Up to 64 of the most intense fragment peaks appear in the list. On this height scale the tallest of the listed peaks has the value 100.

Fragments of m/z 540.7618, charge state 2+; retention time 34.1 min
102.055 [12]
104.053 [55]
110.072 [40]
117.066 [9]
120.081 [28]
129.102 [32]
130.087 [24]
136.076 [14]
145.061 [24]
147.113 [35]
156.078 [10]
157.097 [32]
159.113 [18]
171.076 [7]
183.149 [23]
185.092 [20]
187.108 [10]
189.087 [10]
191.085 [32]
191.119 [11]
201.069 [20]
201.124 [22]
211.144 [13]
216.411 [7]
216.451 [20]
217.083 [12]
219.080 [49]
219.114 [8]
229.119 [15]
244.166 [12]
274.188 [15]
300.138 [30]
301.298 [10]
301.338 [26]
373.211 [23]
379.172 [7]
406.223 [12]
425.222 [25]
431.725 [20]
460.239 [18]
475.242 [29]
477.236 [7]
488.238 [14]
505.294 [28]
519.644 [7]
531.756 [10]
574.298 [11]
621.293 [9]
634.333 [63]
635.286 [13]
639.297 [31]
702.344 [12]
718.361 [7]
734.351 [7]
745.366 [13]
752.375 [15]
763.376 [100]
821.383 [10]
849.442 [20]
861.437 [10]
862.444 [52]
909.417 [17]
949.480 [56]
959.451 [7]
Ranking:
  MSVEEVCRK (prob. 0.99)
Calculated monoisotopic mass: 1079.5104 Da
Explained intensity: 54%
Bond coverage: 7 of 8
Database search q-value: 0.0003
Species: Mus musculus
Neutral mass: 1079.509 Da
Annotation: 147.11 is y(1), 406.22 is y(3), 505.29 is y(4), 634.33 is y(5), 763.38 is y(6), 862.44 is y(7), 431.73 is y(7)++, 949.48 is y(8), 475.24 is y(8)++, 219.08 is b(2), 129.10 is y(1)-H2O, 130.09 is y(1)-NH3, 745.37 is y(6)-H2O, 201.07 is b(2)-H2O, 300.14 is b(3)-H2O, 191.09 is a(2), 531.76 is prec-H2O++, 159.11 is int(SV-CO), 187.11 is int(SV), 201.12 is int(VE-CO), 229.12 is int(VE), 102.06 is imm(E), 104.05 is imm(M)

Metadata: Taxon: Mus musculus. Label-free total protein approach proteomics comparing young (1 month) and aged (22 month) mouse brains. Hippocampus, frontal cortex and cerebellum from five animals per age group were analysed to assess age-related changes in energy metabolism and neurotransmission proteins. Sample conditions: strain: C57BL/10J; extract: SDS lysate, MED FASP LysC and trypsin digest. Proteins were subjected to digestion with trypsin. Measured on Q Exactive HF (HCD).